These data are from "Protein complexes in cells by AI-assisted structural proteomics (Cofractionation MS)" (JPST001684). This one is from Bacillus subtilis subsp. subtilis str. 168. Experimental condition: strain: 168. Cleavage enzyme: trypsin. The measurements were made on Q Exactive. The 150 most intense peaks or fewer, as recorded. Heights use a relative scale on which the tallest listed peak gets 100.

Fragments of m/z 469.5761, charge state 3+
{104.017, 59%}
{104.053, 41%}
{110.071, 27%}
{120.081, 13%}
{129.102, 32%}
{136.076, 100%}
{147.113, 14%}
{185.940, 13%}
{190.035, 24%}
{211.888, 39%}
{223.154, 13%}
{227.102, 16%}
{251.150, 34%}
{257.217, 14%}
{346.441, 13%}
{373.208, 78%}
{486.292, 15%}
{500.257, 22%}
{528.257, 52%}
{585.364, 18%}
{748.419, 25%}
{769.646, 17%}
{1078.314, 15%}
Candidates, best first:
1) HLNYMYVLPEK (99%)
Elemental formula: C66H99N15O17S; Precursor error: +0.0 ppm; Explained intensity: 67%; Cleavages seen: 7 of 10; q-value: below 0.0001; Protein match: RsbT co-antagonist protein RsbRB (rsbRB, O34860); Location: 56-66; Organism: Bacillus subtilis; Observed mass: 1405.706 Da
What each peak is:
* 136.076 = imm(Y)
* 373.208 = y3+
* 528.257 = b4+
* 104.053 = imm(M)
* 251.150 = b2+
* 129.102 = y1-H2O+
* 110.071 = imm(H)
* 748.419 = y6+
* 585.364 = y5+
* 227.102 = int(PE)
* 486.292 = y4+
* 147.113 = y1+
* 223.154 = a2+